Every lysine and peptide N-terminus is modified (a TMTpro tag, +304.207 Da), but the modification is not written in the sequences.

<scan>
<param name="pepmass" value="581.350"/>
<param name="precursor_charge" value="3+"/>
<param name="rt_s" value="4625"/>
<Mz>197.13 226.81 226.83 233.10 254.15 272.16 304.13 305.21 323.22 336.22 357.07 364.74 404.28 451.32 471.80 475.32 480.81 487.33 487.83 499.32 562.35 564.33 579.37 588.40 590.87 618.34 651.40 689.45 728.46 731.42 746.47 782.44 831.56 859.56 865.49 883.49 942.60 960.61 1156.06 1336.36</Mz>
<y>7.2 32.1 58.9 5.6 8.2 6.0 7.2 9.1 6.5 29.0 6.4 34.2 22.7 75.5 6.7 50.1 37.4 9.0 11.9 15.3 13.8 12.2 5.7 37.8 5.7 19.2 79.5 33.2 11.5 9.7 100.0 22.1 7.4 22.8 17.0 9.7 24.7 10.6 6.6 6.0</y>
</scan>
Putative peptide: VALTGLTMAEK (secure, 99%)
Modifications: only the fixed ones | Formula: C65[13C]14H138N14[15N]4O22S | Matched intensity: 62% | Residues whose order the peaks leave open: A9-E10
Matched peaks:
- y1, 451.32
- y3, 651.40
- y4, 782.44
- y5, 883.49
- b1, 404.28
- b2, 475.32
- b3, 588.40
- b4, 689.45
- b5, 746.47
- b6, 859.56
- b7, 960.61
- y2-H2O, 562.35
- b5-H2O, 728.46
- b7-H2O, 942.60
- a6, 831.56
- int(TM), 233.10
- int(LTG-H2O), 254.15
- int(LTG), 272.16
- int(TMA), 304.13
- cleaved tag, 305.21

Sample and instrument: Protein digestion was performed with trypsin. Instrument | Orbitrap Fusion Lumos.